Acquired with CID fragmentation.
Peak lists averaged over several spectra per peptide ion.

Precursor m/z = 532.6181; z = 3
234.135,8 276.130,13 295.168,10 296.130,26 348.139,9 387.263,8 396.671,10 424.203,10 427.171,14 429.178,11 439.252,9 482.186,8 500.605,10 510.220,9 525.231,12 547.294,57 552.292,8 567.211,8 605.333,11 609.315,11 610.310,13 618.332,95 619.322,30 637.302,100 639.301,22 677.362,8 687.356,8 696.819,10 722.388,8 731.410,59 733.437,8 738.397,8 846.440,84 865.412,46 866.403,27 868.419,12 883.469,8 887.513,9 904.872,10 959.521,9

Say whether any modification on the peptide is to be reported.
Yes. Modification(s): carbamidomethylation on C11.

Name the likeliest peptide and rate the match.
- GHTMPLLDLAC(cam)VLR (confident)

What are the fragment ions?
- 296.130: b3
- 387.263: y3
- 424.203: b8-18^2
- 427.171: b4
- 439.252: int PLLD
- 547.294: y4
- 609.315: a6
- 618.332: y5
- 637.302: b6
- 731.410: y6
- 846.440: y7
- 865.412: b8
- 866.403: b8 13C
- 959.521: y8

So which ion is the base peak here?
For m/z 637.302, the assignment is b6: the first 6 residues (GHTMPL), charge 1+.

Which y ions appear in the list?
y3, y4, y5, y6, y7 and y8.

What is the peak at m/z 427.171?
Ion: b4. m/z: 427.171. Corresponds to the first 4 residues (GHTM), charge 1+.

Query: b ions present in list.
b3, b4, b6 and b8.